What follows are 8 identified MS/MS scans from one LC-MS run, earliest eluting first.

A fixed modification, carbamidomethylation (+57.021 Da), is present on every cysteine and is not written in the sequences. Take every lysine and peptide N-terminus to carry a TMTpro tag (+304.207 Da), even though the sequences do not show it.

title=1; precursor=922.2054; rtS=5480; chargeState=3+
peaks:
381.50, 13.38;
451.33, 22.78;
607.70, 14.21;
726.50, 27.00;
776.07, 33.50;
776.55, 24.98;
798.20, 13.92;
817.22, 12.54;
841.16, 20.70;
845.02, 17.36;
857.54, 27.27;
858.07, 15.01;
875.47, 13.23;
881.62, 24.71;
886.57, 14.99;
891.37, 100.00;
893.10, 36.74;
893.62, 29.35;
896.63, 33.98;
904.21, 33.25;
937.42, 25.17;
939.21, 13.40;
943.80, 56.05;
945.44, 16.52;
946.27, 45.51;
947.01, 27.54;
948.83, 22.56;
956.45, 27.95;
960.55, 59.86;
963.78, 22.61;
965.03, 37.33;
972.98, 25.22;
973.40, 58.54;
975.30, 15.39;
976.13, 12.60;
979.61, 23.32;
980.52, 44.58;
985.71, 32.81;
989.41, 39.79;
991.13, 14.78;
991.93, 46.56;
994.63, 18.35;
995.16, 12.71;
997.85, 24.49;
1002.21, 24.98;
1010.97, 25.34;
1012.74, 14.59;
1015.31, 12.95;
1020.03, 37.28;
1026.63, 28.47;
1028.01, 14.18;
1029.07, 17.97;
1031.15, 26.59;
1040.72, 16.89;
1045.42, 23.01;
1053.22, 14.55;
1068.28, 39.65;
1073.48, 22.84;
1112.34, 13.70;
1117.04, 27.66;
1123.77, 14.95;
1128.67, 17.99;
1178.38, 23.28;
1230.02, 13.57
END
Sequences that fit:
  KYPLLLDVYAGPCSQK | 85%
Chemical formula: C109[13C]21H209N23[15N]6O33S
Calculated monoisotopic mass: 2763.5815 Da
Precursor error: +4.7 ppm
Explained intensity: 14%
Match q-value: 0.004
Order not fixed by the main ion series: K1-D7, G11-Q15
Ions assigned:
980.52	y6
893.10	b10^2+
776.07	b8^2+
857.54	b9^2+
726.50	b7^2+
979.61	b3-H2O
451.33	y1
607.70	y8^2+

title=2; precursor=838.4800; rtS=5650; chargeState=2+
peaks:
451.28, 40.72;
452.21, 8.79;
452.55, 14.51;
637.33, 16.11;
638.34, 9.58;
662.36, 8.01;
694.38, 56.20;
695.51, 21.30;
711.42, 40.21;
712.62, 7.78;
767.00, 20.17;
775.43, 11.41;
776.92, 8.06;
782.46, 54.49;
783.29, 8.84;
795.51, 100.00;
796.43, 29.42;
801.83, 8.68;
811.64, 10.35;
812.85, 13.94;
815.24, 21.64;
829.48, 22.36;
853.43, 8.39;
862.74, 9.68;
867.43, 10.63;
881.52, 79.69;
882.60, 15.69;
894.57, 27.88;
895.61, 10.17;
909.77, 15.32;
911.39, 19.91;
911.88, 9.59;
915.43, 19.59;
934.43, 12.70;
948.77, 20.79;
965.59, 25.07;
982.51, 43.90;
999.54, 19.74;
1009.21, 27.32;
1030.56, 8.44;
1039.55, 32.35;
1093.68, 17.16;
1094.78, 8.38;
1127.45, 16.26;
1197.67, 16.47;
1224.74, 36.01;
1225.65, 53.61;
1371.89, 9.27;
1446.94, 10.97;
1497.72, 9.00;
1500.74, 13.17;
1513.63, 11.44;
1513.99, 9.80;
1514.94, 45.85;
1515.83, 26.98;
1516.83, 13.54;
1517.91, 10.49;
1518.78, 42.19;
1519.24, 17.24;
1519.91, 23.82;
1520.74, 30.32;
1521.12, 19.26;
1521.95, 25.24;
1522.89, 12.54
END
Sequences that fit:
  FMQAVTGWK | 99%
Chemical formula: C66[13C]14H124N14[15N]4O18S
Calculated monoisotopic mass: 1674.9413 Da
Precursor error: +2.5 ppm
Explained intensity: 52%
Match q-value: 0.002
Order not fixed by the main ion series: none
Ions assigned:
795.51	y4
881.52	b5
694.38	y3 or b3-NH3
782.46	b4
1225.65	b8
982.51	b6
451.28	y1
711.42	b3
1224.74	y8
1039.55	b7
796.43	y4 iso1
894.57	y5
965.59	y6
829.48	precursor-H2O^2+
1093.68	y7
1197.67	a8
637.33	y2
882.60	b5 iso1
895.61	y5 iso1
783.29	b4 iso1
1094.78	y7 iso1
712.62	b3 iso1

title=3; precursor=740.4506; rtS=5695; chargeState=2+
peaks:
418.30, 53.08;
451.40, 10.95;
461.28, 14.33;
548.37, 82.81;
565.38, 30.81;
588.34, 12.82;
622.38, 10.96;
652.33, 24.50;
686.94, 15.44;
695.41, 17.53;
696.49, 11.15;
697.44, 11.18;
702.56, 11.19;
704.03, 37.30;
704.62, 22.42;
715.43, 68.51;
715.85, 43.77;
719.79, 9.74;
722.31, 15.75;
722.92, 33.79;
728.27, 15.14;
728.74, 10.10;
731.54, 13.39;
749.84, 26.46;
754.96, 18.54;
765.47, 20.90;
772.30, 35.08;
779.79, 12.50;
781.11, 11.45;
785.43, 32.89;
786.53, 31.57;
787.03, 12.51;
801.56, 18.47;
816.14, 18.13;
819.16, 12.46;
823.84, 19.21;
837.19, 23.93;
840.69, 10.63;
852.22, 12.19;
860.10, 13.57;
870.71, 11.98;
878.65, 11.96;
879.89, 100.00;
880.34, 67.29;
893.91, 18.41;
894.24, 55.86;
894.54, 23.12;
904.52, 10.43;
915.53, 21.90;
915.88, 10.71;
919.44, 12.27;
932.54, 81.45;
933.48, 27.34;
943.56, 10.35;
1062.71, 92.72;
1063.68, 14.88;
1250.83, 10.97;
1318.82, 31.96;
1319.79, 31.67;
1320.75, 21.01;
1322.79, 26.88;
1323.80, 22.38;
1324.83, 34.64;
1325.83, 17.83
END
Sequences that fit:
  IFGYFPK | 98%
Chemical formula: C62[13C]14H112N10[15N]4O15
Calculated monoisotopic mass: 1478.8783 Da
Precursor error: +5.7 ppm
Explained intensity: 30%
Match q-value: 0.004
Order not fixed by the main ion series: none
Ions assigned:
1062.71	y6
548.37	y2
932.54	b5
418.30	b1
785.43	b4
565.38	b2
933.48	b5 iso1
915.53	y5
695.41	y3
1063.68	y6 iso1
731.54	precursor-H2O^2+
622.38	b3
451.40	y1
904.52	a5

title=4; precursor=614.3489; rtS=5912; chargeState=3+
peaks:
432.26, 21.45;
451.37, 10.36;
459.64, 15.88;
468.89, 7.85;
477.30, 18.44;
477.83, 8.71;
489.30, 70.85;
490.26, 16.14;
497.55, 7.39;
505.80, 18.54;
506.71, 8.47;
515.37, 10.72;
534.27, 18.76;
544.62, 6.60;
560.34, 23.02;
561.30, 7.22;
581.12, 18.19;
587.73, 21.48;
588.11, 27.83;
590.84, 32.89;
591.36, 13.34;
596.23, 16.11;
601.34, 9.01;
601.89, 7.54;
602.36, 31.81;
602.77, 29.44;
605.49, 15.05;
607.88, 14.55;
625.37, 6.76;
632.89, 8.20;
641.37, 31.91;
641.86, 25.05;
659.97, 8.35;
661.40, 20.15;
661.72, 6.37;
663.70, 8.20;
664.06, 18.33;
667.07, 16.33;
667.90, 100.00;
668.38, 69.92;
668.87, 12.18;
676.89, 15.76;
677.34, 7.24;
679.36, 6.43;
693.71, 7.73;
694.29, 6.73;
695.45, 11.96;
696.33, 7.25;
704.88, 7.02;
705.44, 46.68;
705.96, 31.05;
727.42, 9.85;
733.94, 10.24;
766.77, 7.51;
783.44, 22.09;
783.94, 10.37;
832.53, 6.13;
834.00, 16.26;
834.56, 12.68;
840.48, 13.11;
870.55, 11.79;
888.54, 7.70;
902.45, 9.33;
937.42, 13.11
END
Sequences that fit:
  GAMYLLGGLTAGGVTR | 90%
Chemical formula: C75[13C]7H138N20[15N]2O23S
Calculated monoisotopic mass: 1840.0201 Da
Precursor error: +2.6 ppm
Explained intensity: 39%
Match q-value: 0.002
Order not fixed by the main ion series: G1-A2, M3-Y4
Ions assigned:
667.90	b11-H2O^2+
489.30	y5
590.84	b9^2+
641.37	b10^2+
560.34	y6
783.44	b14^2+
432.26	y4
661.40	y7
534.27	b8^2+
834.00	b15^2+
490.26	y5 iso1
676.89	b11^2+
840.48	b5
733.94	b13^2+
727.42	b4
888.54	y10
561.30	y6 iso1
704.88	y14^2+

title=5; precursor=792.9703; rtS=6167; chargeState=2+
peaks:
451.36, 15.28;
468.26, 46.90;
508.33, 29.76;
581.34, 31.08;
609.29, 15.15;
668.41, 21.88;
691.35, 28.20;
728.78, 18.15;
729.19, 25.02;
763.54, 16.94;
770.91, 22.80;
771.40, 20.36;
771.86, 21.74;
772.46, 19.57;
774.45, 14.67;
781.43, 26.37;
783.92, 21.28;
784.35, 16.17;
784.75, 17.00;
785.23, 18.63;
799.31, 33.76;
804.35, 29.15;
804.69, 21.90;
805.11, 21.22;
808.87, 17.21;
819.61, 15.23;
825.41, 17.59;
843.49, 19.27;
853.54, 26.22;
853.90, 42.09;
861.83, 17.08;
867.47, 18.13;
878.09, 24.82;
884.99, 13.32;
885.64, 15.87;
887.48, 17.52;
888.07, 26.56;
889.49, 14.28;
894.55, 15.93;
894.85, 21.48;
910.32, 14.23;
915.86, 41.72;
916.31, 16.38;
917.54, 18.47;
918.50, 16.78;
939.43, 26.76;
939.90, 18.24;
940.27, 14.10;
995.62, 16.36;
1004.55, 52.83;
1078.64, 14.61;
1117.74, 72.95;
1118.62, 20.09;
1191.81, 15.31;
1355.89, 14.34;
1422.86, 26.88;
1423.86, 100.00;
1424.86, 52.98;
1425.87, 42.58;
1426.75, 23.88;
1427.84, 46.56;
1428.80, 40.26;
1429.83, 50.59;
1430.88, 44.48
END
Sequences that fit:
  YLSLLTTLSNR | 99%
Chemical formula: C65[13C]7H122N16[15N]2O21
Calculated monoisotopic mass: 1583.9207 Da
Precursor error: +3.3 ppm
Explained intensity: 27%
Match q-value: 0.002
Order not fixed by the main ion series: T7-R11
Ions assigned:
1117.74	y10
1004.55	y9
468.26	b1
581.34	b2
804.35	y7
691.35	y6
781.43	b4
668.41	b3
783.92	precursor-H2O^2+
1118.62	y10 iso1
917.54	y8
763.54	b4-H2O
995.62	b6
894.55	b5
1191.81	b8-H2O
1078.64	b7-H2O

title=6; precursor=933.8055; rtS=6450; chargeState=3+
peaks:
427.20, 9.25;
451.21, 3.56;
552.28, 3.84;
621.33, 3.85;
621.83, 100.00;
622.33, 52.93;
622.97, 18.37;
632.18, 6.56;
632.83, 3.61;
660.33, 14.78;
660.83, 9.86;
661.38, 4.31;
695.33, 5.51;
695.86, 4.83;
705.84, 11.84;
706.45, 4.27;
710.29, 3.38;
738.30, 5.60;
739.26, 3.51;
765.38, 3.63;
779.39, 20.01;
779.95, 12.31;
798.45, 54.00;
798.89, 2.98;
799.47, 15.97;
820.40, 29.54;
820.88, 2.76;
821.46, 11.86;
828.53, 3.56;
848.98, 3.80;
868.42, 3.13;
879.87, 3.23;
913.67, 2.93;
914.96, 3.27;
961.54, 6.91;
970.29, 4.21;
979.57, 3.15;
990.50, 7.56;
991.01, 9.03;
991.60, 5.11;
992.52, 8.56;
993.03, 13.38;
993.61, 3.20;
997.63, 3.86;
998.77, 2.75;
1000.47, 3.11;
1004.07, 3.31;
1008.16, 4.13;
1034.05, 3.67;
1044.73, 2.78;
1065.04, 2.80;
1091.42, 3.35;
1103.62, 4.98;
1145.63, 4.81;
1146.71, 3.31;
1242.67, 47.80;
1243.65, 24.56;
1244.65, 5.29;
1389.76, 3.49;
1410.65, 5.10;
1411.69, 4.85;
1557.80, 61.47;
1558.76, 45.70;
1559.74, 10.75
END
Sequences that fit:
  AQMGQPWCFFPPSYPSYK | 90%
Chemical formula: C120[13C]14H189N25[15N]4O32S2
Calculated monoisotopic mass: 2798.3846 Da
Precursor error: +3.6 ppm
Explained intensity: 61%
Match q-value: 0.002
Order not fixed by the main ion series: A1-Q5, P6-W7, C8-F9, P12-S13, P15-Y17
Ions assigned:
621.83	y8^2+
1557.80	b10
798.45	y4
1242.67	y8
1558.76	b10 iso1
820.40	b5
1243.65	y8 iso1
779.39	b10^2+
705.84	b9^2+
992.52	b14-H2O^2+
990.50	y13^2+
961.54	y5
695.33	y9^2+
1410.65	b9
1103.62	b7
1411.69	b9 iso1
1145.63	y7
848.98	y11^2+
451.21	y1
1389.76	y9
1146.71	y7 iso1

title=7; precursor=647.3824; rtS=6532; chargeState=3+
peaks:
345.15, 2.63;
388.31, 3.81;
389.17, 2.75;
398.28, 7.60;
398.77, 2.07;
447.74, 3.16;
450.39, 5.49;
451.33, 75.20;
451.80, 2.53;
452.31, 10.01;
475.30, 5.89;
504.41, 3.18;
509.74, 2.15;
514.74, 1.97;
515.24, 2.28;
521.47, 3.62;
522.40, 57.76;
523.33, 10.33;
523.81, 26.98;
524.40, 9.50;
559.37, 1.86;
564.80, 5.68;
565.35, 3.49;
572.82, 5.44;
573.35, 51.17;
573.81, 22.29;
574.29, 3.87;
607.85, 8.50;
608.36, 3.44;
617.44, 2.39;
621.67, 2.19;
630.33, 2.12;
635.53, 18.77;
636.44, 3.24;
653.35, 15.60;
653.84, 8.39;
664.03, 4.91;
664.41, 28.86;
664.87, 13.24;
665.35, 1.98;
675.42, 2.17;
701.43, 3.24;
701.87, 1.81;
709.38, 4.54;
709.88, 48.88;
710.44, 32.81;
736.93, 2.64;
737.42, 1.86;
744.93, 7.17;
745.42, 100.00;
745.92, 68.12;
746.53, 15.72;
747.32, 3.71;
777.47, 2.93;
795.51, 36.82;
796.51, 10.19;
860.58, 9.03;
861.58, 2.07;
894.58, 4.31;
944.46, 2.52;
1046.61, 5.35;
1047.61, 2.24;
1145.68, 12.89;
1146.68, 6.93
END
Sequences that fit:
  GISLANWVCLAK | 99%
Chemical formula: C76[13C]14H148N18[15N]4O22S
Calculated monoisotopic mass: 1939.1210 Da
Precursor error: +2.2 ppm
Explained intensity: 63%
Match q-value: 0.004
Order not fixed by the main ion series: G1-I2, S3-L4, A5-N6
Ions assigned:
745.42	b11^2+
451.33	y1
522.40	y2
573.35	b8^2+
709.88	b10^2+
795.51	y4
523.81	b7^2+
635.53	y3
653.35	b9^2+
1145.68	b8
523.33	y2 iso1
796.51	y4 iso1
860.58	b6
398.28	y4^2+
1146.68	b8 iso1
475.30	b2
1046.61	b7
894.58	y5
636.44	y3 iso1
504.41	y2-H2O
777.47	y4-H2O
617.44	y3-H2O
1047.61	b7 iso1
675.42	b4
861.58	b6 iso1

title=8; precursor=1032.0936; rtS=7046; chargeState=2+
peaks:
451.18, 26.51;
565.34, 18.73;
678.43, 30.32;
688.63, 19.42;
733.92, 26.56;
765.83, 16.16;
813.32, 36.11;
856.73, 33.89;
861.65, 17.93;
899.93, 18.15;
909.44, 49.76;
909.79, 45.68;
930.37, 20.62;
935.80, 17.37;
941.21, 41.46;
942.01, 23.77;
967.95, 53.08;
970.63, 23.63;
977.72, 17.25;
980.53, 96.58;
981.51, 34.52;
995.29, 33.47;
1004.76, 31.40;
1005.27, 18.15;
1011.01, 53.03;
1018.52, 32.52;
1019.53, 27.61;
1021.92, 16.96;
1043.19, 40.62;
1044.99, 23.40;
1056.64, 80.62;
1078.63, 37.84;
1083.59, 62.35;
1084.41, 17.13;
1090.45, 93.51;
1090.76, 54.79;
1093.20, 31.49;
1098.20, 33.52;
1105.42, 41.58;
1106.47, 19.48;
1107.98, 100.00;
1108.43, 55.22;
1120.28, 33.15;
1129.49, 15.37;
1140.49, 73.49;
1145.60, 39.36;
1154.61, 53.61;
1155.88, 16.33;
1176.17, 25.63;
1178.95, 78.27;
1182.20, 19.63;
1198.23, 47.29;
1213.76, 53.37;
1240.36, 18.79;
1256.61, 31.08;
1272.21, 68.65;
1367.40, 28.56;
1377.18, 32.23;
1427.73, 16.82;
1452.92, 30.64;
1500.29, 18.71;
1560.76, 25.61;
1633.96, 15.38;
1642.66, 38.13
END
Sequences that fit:
  FLLEYIAPMTEK | 90%
Chemical formula: C85[13C]14H157N15[15N]4O25S
Calculated monoisotopic mass: 2062.1670 Da
Precursor error: +2.7 ppm
Explained intensity: 19%
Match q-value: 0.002
Order not fixed by the main ion series: F1-L2, P8-E11
Ions assigned:
980.53	y6
1083.59	b6
1154.61	b7
909.44	y5
981.51	y6 iso1
1256.61	y8
678.43	b3
451.18	y1
970.63	b5
565.34	b2
1084.41	b6 iso1

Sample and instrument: The biological source of the sample is Macaca mulatta. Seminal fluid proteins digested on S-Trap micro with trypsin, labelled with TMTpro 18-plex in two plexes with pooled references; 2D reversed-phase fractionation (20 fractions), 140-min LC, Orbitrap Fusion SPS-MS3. Conditions of this sample: run type: fraction series; material: seminal fluid; mixed conditions: pre-THC, moderate THC, heavy THC and post-discontinuation samples plus pooled reference. Proteolytic enzyme: trypsin. MS used: Orbitrap Fusion. Fragment masses are of low resolution, good to about 0.5 m/z.